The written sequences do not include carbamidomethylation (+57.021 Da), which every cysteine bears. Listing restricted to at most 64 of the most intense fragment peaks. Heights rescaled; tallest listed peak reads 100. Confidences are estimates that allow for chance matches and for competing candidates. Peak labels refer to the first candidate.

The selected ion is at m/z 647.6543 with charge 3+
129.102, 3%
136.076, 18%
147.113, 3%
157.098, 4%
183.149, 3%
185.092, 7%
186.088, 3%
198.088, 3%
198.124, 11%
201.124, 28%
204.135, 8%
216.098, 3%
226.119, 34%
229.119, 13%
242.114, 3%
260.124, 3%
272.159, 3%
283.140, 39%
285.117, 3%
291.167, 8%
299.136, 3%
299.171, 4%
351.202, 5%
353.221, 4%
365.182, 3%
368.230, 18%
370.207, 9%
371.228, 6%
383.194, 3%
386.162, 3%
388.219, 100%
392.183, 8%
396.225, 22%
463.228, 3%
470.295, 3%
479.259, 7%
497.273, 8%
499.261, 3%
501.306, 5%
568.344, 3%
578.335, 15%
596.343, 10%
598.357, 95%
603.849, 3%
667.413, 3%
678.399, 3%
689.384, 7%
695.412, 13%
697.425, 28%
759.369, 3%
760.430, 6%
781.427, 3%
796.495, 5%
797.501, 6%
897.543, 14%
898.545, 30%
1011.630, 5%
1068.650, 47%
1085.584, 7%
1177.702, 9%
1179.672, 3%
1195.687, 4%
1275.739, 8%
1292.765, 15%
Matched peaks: y1 = 147.113; y6 = 689.384; y10 = 1085.584; b2 = 229.119; y1-18 = 129.102; a2 = 201.124; imm Y = 136.076
Best hit: DIFESTYPDLAAEQTLK
Match probability: 90%
Chemical formula: C87H133N19O31; Matched intensity: 10%; Backbone bonds with an ion: 4 of 16; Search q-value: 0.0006; From protein: rRNA biogenesis protein RRP5 (LOC113504910, A0A7E5WR43); Residues the ladder does not order: D1-I2, F3-Y7, P8-A11, A12-L16

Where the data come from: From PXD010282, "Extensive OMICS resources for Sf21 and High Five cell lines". Species in the dataset: Spodoptera frugiperda and Trichoplusia ni. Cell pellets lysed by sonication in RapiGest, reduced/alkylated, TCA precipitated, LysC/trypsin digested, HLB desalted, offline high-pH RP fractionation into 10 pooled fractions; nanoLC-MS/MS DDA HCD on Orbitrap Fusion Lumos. Sample details: strain: High Five; material: cells; extract: tryptic peptides, high pH reversed-phase prefractionated; method: MaxQuant Andromeda peak list, HCD FTMS. Proteins were digested with trypsin. These are deconvoluted peaks, so an ion of higher charge, the precursor included, can appear at its 1+ m/z.